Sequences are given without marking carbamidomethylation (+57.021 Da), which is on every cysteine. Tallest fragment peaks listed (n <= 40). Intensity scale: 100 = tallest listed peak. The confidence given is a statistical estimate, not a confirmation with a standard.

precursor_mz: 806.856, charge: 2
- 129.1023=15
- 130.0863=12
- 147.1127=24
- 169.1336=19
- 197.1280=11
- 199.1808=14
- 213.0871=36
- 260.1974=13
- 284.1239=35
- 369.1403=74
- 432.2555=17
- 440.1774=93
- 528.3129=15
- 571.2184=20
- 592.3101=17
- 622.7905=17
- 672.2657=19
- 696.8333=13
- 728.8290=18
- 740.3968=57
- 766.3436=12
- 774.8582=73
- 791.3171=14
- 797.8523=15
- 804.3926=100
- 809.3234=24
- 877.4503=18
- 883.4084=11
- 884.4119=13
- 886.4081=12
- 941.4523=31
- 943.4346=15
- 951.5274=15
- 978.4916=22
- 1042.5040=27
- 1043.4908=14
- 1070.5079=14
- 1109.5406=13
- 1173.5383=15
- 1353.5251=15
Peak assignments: 147.1127 (y1), 260.1974 (y2), 592.3101 (y5), 804.3926 (y7), 941.4523 (y8), 1042.5040 (y9), 1173.5383 (y10), 622.7905 (y11(2+)), 728.8290 (y13(2+)), 369.1403 (b3), 440.1774 (b4), 571.2184 (b5), 672.2657 (b6), 809.3234 (b7), 1353.5251 (b12), 129.1023 (y1-H2O), 130.0863 (y1-NH3), 528.3129 (y5-CH4SO), 740.3968 (y7-CH4SO), 877.4503 (y8-CH4SO), 1109.5406 (y10-CH4SO), 696.8333 (y13-CH4SO(2+)), 791.3171 (b7-H2O), 774.8582 (prec-CH4SO(2+)), 797.8523 (prec-H2O(2+)), 213.0871 (PD internal), 284.1239 (PDA internal)
Sequence: [Formyl]-QPDAMTHPDGM[Oxidation]QIK [0.90]
Mods: formylation on the N-terminus and oxidation on M11; Formula: C66H105N19O24S2; Calculated mass: 1611.7021 Da; Explained intensity: 81%; Bonds covered: 9 of 13; Measured neutral mass: 1611.697 Da

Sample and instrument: The peptides result from digestion with trypsin. Fragment spectra were generated by HCD and measured on Q Exactive.